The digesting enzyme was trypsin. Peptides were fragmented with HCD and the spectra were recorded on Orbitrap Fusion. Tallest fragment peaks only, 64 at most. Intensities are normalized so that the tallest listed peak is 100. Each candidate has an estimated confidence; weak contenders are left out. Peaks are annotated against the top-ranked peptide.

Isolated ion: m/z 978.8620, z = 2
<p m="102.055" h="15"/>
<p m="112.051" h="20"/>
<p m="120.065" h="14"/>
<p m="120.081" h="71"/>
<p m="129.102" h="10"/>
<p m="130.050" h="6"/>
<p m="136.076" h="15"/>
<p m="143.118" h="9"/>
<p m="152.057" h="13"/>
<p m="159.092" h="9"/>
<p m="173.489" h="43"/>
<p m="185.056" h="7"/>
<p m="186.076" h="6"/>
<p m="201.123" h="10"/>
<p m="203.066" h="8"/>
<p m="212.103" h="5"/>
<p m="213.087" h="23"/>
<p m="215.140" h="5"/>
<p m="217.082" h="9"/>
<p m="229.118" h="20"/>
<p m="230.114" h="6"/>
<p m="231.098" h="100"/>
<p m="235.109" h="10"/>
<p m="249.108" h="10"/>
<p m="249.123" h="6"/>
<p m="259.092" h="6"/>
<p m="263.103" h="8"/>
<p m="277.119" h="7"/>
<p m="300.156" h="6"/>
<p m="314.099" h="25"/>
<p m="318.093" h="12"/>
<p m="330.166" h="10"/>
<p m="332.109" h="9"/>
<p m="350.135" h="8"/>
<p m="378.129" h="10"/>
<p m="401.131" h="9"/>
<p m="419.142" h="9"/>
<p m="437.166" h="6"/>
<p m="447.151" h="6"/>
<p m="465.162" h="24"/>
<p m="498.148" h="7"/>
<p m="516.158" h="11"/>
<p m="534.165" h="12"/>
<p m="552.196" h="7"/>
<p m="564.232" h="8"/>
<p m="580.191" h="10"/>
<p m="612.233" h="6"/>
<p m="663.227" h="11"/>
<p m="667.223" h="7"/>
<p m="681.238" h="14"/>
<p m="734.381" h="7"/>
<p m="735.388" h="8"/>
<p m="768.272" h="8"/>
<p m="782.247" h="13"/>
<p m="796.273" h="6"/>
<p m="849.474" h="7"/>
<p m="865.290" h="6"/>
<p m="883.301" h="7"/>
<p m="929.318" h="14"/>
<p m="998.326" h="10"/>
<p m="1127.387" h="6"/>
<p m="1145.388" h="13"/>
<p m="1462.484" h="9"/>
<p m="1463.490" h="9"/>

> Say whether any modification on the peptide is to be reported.
No reportable modification.

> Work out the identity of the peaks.
- y1, 120.065
- y2, 249.108
- b2, 203.066
- b3, 332.109
- b4, 419.142
- b5, 534.165
- b6, 681.238
- b7, 768.272
- b8, 883.301
- b9, 998.326
- b10, 1145.388
- b13, 1462.484
- y1-H2O, 102.055
- y2-H2O, 231.098
- y3-H2O, 330.166
- b2-H2O, 185.056
- b3-H2O, 314.099
- b4-H2O, 401.131
- b5-H2O, 516.158
- b6-H2O, 663.227
- b8-H2O, 865.290
- b10-H2O, 1127.387
- internal VE-CO, 201.123
- internal SE, 217.082
- internal VE, 229.118
- internal FS, 235.109
- internal DF, 263.103
- internal SDD, 318.093
- internal SDF, 350.135
- internal DDF, 378.129
- internal SDFS, 437.166
- internal DFSD, 465.162
- F immonium, 120.081
- b13 iso1, 1463.490

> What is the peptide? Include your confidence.
DSESDFSDDFSDDFVET
Match probability: 99%

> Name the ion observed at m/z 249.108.
The m/z 249.108 peak is y2, meaning the last 2 residues (ET), charge 1+.